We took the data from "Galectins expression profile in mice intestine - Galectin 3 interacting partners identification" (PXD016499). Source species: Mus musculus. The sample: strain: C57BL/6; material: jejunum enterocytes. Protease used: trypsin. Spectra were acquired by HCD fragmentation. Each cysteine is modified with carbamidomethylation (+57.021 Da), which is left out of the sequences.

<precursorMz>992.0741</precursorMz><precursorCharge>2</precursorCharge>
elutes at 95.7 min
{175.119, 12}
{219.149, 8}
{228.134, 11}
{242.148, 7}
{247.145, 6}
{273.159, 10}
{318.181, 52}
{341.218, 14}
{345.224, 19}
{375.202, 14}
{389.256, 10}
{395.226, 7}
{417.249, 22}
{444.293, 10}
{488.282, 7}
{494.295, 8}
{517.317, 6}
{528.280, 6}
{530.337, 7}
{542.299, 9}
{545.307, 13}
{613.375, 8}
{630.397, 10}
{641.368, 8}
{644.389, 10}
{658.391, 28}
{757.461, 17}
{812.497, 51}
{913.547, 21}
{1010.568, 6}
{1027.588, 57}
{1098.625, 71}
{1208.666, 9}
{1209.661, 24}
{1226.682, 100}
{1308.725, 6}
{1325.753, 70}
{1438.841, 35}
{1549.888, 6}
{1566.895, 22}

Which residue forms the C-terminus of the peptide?
R, that is, arginine.

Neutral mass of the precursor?
1982.134 Da, i.e. (m/z − 1.00728) × 2.

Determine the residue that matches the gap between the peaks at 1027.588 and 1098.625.
The gap is 71.037, which matches alanine (A), residue mass 71.037.

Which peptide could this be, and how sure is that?
GLFVQLVQANTPASLVGLR, secure

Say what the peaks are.
175.119 → y1
345.224 → y3
444.293 → y4
812.497 → y8
913.547 → y9
1027.588 → y10
1098.625 → y11
1226.682 → y12
1325.753 → y13
1438.841 → y14
1566.895 → y15
318.181 → b3
417.249 → b4
545.307 → b5
658.391 → b6
757.461 → b7
1010.568 → y10-17
1208.666 → y12-18
1209.661 → y12-17
1308.725 → y13-17
528.280 → b5-17
641.368 → b6-17
389.256 → a4
517.317 → a5
630.397 → a6
219.149 → internal FV-28
228.134 → internal VQ
242.148 → internal QL
247.145 → internal FV
341.218 → internal VQL
375.202 → internal FVQ

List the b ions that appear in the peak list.
b3, b4, b5, b6 and b7.

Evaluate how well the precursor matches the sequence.
The theoretical value, m/z 992.0729, yields a relative error of +1.2 ppm.

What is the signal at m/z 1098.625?
m/z 1098.625, ion y11, the last 11 residues (ANTPASLVGLR), charge 1+.

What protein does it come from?
Syntenin-2 (Sdcbp2, Q99JZ0), residues 129 to 147.